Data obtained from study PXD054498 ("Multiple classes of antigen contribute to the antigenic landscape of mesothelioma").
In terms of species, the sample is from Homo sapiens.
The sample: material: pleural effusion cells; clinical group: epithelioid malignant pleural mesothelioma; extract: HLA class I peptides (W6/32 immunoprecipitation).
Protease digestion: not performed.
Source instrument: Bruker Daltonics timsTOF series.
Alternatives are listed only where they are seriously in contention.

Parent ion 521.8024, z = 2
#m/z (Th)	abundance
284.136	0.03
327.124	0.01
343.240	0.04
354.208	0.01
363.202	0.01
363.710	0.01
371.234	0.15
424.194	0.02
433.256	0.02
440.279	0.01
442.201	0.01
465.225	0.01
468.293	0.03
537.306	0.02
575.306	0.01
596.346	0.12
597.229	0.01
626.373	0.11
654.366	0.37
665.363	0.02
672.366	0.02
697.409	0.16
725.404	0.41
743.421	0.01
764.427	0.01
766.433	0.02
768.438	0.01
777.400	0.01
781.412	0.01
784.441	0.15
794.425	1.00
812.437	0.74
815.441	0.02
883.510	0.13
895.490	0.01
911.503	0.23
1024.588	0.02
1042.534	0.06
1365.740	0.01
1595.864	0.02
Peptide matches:
  RTLPWASVL, probability 99%
Modifications: none; Theoretical neutral mass: 1041.5971 Da; Matched intensity: 88%; Taxon: Homo sapiens; Neutral mass: 1041.590 Da
Assigned peaks:
794.425  b7-H2O
812.437  b7
725.404  b6
654.366  b5
911.503  b8
697.409  a6
784.441  a7
371.234  b3
883.510  a8
626.373  a5
343.240  a3
468.293  b4
284.136  internal PW
672.366  y6
575.306  y5
354.208  b3-NH3
442.201  internal PWAS
363.202  b6^2